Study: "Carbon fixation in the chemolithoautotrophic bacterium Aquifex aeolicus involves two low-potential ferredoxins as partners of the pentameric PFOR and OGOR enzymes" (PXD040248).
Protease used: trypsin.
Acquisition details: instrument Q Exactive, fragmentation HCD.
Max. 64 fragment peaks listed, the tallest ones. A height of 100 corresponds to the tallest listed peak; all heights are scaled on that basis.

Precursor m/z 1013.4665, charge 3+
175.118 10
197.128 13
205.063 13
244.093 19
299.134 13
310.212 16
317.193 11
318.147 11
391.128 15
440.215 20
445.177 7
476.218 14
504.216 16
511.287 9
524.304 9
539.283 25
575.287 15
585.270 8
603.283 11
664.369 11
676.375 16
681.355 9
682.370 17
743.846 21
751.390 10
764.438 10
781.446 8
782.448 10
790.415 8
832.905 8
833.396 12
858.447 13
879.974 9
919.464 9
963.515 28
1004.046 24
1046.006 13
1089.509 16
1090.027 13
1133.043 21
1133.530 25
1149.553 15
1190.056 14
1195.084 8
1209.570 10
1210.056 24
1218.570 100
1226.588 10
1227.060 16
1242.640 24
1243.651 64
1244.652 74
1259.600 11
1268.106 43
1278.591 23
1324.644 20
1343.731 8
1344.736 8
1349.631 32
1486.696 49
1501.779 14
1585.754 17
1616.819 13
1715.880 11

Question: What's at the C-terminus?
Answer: Arginine, R.

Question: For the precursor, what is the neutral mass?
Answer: 3037.378 Da, calculated as (m/z − 1.00728) × 3.

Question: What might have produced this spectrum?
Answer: GEGM[+15.9949]LVGNSSGGMFLVHAETEENPYVAAR 0.99

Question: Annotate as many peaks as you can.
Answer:
175.118 → y1
205.063 → int(GM[+15.9949])
244.093 → b3
317.193 → y3
318.147 → int(GM[+15.9949]L)
391.128 → b4
440.215 → b5-CH4SO
476.218 → a5
504.216 → b5
539.283 → b6-CH4SO
575.287 → y10 2+
585.270 → b6-H2O
603.283 → b6
676.375 → y6
743.846 → y13 2+
790.415 → y7
919.464 → y8
1046.006 → y19 2+
1089.509 → y20 2+
1133.043 → y21 2+
1149.553 → y10
1190.056 → y22 2+
1209.570 → y23-H2O 2+
1210.056 → y23-NH3 2+
1218.570 → y23 2+
1259.600 → y24-NH3 2+
1268.106 → y24 2+
1278.591 → y11
1324.644 → y25 2+
1349.631 → y12
1486.696 → y13
1585.754 → y14

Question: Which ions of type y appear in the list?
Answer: y1, y3, y6, y7, y8, y10, y11, y12, y13, y14, y19, y20, y21, y22, y23, y24 and y25.

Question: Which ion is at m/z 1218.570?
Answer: For m/z 1218.570, the assignment is y23 2+: the last 23 residues (GNSSGGMFLVHAETEENPYVAAR), charge 2+.

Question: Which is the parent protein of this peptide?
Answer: 3-dehydroquinate synthase homolog (aq_1922, O67751), residues 182 to 210.